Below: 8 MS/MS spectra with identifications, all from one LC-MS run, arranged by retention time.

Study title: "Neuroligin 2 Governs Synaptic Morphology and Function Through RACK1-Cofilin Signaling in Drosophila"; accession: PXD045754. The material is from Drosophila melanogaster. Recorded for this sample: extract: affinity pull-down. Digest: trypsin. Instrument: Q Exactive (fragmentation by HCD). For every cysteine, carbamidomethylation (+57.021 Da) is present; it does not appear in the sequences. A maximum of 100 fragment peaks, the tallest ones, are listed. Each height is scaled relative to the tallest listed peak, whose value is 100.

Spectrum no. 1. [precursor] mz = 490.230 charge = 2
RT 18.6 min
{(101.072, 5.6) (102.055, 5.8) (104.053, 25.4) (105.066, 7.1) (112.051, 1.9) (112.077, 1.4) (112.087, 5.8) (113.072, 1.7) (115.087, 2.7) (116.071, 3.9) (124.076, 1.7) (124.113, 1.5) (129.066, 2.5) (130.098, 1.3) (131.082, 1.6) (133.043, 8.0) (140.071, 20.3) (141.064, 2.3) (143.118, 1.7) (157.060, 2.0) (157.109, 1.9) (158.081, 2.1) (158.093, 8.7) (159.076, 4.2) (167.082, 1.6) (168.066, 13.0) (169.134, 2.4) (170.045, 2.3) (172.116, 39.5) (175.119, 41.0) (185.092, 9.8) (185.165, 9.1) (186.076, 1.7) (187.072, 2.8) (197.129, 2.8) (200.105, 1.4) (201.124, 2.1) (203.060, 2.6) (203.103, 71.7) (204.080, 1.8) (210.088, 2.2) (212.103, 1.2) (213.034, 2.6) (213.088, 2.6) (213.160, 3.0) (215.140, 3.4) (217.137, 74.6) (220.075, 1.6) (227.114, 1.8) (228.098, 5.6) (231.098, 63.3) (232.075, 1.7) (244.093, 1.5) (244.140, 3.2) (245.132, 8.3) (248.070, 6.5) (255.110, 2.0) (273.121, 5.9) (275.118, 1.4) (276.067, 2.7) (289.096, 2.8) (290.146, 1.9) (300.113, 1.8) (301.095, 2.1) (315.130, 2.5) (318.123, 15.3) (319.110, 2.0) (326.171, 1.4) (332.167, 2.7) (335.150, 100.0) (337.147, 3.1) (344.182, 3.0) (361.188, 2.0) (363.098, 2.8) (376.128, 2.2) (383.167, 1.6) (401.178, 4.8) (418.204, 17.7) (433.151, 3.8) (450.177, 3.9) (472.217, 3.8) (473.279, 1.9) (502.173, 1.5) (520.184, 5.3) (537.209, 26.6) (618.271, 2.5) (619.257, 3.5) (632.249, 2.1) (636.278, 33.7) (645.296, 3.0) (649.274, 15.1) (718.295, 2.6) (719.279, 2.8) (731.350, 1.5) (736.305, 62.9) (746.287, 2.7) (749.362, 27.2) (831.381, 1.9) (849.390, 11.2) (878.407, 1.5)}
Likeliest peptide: TEIVSDCR
Chance of being right: 99%
Annotated peaks:
* 335.150 = y2
* 203.103 = a2
* 231.098 = b2
* 175.119 = y1
* 636.278 = y5
* 749.362 = y6
* 537.209 = y4
* 318.123 = y2-NH3
* 185.165 = internal-IV-CO
* 158.093 = y1-NH3
* 133.043 = immonium C(cam)
* 248.070 = internal-DC-CO
* 112.087 = immonium R-NH3
* 102.055 = immonium E
* 520.184 = y4-NH3
* 450.177 = y3
* 433.151 = y3-NH3
* 619.257 = y5-NH3
* 213.160 = internal-IV
* 344.182 = b3
* 363.098 = internal-SDC
* 276.067 = internal-DC
* 213.088 = b2-H2O
* 618.271 = y5-H2O
* 157.109 = y1-H2O
* 878.407 = y7
* 731.350 = y6-H2O
* 326.171 = b3-H2O

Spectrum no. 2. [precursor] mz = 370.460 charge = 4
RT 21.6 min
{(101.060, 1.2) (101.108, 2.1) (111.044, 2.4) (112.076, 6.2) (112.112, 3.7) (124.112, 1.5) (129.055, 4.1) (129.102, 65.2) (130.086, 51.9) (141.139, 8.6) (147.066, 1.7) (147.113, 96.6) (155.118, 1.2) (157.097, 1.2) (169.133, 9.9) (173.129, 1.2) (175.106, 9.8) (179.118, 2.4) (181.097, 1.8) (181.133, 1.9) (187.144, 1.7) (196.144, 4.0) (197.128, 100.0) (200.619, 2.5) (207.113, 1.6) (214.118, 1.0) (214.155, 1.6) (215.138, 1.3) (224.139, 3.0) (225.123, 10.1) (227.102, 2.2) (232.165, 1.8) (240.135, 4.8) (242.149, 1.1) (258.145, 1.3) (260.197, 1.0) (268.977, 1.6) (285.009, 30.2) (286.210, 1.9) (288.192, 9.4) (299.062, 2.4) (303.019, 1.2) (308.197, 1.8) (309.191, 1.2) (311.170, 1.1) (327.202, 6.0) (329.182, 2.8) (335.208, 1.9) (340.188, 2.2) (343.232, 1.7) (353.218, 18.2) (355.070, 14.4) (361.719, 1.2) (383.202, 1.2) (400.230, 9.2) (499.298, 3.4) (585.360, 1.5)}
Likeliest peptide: KEAPPNEKPEIVK
Chance of being right: 90%
Annotated peaks:
* 147.113 = y1
* 129.102 = y1-H2O
* 130.086 = y1-NH3
* 240.135 = b2-H2O
* 329.182 = b3
* 340.188 = internal-PEI
* 101.108 = a1
* 585.360 = y5
* 258.145 = b2
* 311.170 = b3-H2O

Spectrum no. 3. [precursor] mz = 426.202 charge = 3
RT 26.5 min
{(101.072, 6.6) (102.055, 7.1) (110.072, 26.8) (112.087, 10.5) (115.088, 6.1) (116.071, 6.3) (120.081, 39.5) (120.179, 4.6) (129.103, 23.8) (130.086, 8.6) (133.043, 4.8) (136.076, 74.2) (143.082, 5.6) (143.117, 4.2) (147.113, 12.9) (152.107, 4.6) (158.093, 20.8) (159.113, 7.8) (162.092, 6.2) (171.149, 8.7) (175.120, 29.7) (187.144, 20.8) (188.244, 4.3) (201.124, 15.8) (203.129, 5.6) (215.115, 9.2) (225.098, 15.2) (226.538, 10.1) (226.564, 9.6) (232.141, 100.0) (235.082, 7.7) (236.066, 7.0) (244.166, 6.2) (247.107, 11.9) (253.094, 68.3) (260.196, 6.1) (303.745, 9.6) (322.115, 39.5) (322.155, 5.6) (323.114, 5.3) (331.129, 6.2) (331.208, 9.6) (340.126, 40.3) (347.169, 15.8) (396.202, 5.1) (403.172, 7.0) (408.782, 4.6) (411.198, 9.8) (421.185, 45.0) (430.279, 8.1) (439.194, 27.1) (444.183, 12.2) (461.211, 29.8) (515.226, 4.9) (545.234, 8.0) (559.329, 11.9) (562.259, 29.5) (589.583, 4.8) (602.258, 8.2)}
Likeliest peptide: DHSVYLTNDGR
Chance of being right: 99%
Annotated peaks:
* 232.141 = y2
* 136.076 = immonium Y
* 253.094 = b2
* 421.185 = b4-H2O
* 340.126 = b3
* 322.115 = b3-H2O
* 461.211 = y4
* 175.120 = y1
* 562.259 = y5
* 439.194 = b4
* 110.072 = immonium H
* 158.093 = y1-NH3
* 347.169 = y3
* 225.098 = a2
* 444.183 = y4-NH3
* 112.087 = immonium R-NH3
* 411.198 = y7-NH3++
* 215.115 = y2-NH3
* 602.258 = b5
* 545.234 = y5-NH3
* 235.082 = b2-H2O
* 331.129 = internal-TND

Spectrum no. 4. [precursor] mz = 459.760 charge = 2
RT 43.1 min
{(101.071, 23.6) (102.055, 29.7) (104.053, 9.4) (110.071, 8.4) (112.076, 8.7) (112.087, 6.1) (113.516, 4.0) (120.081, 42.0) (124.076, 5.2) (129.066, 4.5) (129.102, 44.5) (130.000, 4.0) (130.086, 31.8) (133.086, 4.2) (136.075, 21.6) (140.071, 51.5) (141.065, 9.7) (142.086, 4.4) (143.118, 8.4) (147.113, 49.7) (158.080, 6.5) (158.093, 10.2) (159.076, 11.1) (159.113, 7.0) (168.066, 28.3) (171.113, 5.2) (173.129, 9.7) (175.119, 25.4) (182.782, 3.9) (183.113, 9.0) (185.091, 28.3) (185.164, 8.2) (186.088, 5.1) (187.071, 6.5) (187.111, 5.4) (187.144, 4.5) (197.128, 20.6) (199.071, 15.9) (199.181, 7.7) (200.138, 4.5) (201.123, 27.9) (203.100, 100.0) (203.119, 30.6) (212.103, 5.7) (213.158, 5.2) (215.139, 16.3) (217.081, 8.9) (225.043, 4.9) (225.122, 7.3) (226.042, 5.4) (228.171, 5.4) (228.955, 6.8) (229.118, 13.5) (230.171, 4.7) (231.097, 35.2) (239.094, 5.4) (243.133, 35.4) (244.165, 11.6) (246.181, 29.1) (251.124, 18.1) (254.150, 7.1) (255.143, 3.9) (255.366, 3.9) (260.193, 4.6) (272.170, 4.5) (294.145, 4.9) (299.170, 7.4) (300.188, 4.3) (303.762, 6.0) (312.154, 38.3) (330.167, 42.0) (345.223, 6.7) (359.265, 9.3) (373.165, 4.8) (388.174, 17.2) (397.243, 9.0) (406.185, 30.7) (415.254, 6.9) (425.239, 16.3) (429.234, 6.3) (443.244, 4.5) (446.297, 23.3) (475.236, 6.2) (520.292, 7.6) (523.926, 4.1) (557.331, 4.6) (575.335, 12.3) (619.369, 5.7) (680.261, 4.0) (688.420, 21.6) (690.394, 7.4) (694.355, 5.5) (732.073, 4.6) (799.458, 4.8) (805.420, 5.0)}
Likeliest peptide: TELESLVK
Chance of being right: 99%
Annotated peaks:
* 203.100 = a2
* 147.113 = y1
* 129.102 = y1-H2O
* 330.167 = internal-LES
* 312.154 = internal-LES-H2O
* 231.097 = b2
* 130.086 = y1-NH3
* 102.055 = immonium E
* 246.181 = y2
* 446.297 = y4
* 688.420 = y6
* 215.139 = y4-NH3++
* 575.335 = y5
* 359.265 = y3
* 429.234 = internal-ESLV
* 228.171 = y2-H2O
* 799.458 = y7-H2O
* 557.331 = y5-H2O

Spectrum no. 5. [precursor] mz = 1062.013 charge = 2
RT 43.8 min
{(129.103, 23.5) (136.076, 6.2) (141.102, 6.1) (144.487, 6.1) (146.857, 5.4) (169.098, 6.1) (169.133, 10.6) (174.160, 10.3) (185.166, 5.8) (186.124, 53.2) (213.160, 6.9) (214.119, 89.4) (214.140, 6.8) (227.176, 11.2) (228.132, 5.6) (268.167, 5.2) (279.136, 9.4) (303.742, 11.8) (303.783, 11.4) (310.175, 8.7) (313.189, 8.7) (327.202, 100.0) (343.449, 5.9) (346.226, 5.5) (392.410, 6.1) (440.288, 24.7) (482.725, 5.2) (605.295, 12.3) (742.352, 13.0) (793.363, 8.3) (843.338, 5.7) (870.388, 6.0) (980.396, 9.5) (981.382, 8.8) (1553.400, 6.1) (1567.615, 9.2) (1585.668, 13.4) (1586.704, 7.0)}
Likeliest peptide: NVILVPVGACDDGAHSQNEK
Chance of being right: 90%
Annotated peaks:
* 327.202 = b3
* 214.119 = b2
* 186.124 = a2
* 440.288 = b4
* 129.103 = y1-H2O
* 742.352 = y6
* 605.295 = y5
* 227.176 = internal-IL
* 310.175 = b3-NH3
* 213.160 = internal-VI
* 185.166 = internal-VI-CO

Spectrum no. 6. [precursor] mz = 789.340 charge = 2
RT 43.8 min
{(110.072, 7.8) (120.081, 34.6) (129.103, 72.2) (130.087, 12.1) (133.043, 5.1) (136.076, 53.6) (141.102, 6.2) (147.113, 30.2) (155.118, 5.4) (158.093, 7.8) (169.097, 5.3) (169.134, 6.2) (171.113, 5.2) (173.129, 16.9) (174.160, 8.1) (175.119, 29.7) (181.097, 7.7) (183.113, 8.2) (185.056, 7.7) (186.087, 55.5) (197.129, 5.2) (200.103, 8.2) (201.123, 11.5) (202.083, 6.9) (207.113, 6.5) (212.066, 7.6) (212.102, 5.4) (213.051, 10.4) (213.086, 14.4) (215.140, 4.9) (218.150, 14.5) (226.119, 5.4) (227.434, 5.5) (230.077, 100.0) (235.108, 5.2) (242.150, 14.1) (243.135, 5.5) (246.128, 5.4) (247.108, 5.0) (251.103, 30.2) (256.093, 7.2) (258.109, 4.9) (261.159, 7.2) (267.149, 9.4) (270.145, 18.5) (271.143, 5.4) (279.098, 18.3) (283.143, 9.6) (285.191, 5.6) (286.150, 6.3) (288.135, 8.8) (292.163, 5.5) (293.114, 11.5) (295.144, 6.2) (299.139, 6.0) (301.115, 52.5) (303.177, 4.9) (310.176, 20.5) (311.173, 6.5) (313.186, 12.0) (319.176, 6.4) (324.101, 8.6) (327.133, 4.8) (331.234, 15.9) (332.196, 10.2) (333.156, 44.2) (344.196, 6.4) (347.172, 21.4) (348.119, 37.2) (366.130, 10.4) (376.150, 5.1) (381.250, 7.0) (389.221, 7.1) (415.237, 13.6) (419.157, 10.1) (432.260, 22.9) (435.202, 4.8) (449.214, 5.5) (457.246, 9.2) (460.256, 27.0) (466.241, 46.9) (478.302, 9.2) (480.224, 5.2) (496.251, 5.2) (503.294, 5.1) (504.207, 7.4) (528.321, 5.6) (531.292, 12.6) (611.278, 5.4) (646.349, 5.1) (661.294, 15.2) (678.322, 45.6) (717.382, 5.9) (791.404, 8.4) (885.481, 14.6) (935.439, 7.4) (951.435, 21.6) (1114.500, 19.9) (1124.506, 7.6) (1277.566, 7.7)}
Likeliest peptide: DNAYYCIPDYQR
Chance of being right: 99%
Annotated peaks:
* 230.077 = b2
* 136.076 = immonium Y
* 301.115 = b3
* 466.241 = y3
* 678.322 = y5
* 175.119 = y1
* 951.435 = y7
* 1114.500 = y8
* 661.294 = y5-NH3
* 213.051 = b2-NH3
* 791.404 = y6
* 158.093 = y1-NH3
* 1277.566 = y9
* 212.066 = b2-H2O
* 504.207 = internal-PDYQ
* 202.083 = a2
* 286.150 = y2-NH3
* 449.214 = y3-NH3
* 376.150 = internal-PDY
* 133.043 = immonium C(cam)
* 303.177 = y2

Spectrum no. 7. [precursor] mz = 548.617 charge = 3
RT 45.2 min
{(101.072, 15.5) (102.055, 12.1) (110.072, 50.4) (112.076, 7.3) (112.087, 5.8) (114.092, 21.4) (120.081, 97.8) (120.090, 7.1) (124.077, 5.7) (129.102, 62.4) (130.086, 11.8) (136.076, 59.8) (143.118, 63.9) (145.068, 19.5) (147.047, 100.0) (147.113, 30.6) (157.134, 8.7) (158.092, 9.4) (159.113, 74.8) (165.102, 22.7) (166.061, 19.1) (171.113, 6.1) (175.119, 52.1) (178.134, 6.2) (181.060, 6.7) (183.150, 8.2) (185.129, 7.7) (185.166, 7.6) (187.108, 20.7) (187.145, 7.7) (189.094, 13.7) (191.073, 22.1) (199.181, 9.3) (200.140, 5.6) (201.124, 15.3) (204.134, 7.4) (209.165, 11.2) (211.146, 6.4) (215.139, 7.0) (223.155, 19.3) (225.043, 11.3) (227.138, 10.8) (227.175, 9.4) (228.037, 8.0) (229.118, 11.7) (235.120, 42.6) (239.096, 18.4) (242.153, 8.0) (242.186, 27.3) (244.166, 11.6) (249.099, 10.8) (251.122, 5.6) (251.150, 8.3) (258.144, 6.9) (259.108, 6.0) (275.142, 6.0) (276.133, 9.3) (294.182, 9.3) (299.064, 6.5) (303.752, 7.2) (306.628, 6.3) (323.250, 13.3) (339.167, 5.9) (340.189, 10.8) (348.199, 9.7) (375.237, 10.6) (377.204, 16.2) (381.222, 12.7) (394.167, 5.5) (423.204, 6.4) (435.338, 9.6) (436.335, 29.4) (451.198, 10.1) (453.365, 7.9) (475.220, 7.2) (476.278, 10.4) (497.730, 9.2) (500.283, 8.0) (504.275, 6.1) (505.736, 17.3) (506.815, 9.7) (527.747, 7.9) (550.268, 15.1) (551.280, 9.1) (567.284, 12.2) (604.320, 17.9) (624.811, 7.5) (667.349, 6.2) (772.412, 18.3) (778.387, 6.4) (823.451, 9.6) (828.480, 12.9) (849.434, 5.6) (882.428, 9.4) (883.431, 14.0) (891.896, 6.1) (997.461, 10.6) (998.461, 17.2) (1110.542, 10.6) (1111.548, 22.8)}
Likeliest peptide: SVIPHIDSQYETVR
Chance of being right: 99%
Annotated peaks:
* 159.113 = a2
* 136.076 = immonium Y
* 175.119 = y1
* 110.072 = immonium H
* 187.108 = b2
* 101.072 = immonium Q
* 102.055 = immonium E
* 997.461 = y8
* 1110.542 = y9
* 375.237 = y3
* 882.428 = y7
* 158.092 = y1-NH3
* 778.387 = y6-NH3
* 667.349 = y5
* 504.275 = y4
* 112.087 = immonium R-NH3
* 849.434 = b8

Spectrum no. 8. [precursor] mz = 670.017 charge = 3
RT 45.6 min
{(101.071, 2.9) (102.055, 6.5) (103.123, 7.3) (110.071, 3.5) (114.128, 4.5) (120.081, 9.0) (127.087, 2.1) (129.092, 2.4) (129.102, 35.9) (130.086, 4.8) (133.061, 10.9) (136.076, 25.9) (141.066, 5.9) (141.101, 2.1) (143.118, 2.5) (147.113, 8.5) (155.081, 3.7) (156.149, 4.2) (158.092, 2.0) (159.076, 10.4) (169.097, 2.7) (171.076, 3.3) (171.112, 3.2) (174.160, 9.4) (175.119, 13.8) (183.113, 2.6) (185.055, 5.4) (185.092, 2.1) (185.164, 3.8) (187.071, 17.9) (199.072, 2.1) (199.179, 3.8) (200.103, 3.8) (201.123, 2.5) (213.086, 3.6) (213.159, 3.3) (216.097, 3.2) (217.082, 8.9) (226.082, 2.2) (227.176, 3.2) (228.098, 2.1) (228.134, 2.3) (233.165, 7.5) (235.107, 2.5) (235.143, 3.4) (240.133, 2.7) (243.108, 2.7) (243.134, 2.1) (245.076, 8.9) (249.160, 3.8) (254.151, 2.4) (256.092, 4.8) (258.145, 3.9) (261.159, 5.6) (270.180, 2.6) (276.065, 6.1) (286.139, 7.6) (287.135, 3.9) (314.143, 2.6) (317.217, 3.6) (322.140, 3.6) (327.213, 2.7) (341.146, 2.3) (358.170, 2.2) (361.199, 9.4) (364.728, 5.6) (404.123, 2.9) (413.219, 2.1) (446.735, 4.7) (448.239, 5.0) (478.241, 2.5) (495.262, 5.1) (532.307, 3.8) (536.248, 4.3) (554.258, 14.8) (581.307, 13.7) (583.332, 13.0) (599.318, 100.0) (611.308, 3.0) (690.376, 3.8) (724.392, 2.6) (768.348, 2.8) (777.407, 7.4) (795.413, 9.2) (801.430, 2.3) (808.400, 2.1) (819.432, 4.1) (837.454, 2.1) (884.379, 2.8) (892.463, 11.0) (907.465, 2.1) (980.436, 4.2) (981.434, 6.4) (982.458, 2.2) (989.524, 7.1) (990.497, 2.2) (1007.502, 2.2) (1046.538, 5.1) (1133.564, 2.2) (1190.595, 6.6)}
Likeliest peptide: IFAQNVAGLSTESSASQAVK
Chance of being right: 90%
Annotated peaks:
* 129.102 = y1-H2O
* 120.081 = immonium F
* 147.113 = y1
* 233.165 = a2
* 777.407 = y8
* 1190.595 = y12-NH3
* 102.055 = immonium E
* 261.159 = b2
* 130.086 = y1-NH3
* 258.145 = y5-NH3++
* 690.376 = y7
* 532.307 = y5
* 317.217 = y3
* 101.071 = immonium Q
* 801.430 = b8
* 1007.502 = y10